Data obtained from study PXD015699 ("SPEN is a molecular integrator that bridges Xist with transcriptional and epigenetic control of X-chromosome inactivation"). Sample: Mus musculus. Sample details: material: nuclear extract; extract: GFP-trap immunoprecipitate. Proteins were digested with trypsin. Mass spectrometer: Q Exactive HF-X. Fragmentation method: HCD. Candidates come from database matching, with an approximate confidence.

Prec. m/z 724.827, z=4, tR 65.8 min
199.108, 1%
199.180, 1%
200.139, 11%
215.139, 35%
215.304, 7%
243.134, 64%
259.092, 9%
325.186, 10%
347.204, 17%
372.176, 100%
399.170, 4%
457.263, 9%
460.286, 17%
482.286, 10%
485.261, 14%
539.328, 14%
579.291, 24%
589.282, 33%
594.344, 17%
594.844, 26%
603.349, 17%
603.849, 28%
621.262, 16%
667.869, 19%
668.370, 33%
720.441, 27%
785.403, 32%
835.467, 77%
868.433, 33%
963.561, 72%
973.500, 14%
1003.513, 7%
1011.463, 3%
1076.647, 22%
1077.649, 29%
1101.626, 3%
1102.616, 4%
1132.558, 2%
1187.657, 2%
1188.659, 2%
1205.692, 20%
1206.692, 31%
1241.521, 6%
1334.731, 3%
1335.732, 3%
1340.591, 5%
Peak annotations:
y5	589.282
y7	785.403
y9	1003.513
b6^2	399.170
b8	1011.463
b10	1241.521
b10^2	621.262
b11	1340.591
Interpretation: RHWDSDLTDDVSESSYFAPVPTEDK [fairly confident]
Elemental formula: C126H182N32O47
Monoisotopic mass: 2895.2835 Da
Source protein: Anillin (Anln, Q8K298)
Residues: 153-177
Protein's organism: Mus musculus
Measured neutral mass: 2895.279 Da
Residues whose order the peaks leave open: R1-D6, L7-T8, S12-Y16, F17-A18, P19-V20, P21-K25
Likely interfering peptide: IEEIKDFLLTAR (2+, m/z 724.41): b2 243.134, y3 347.204, b3 372.176, y4 460.286, b4 485.261, y6 720.441, y7 835.467, y8 963.561, y9 1076.647, y10 1205.692, y11 1334.731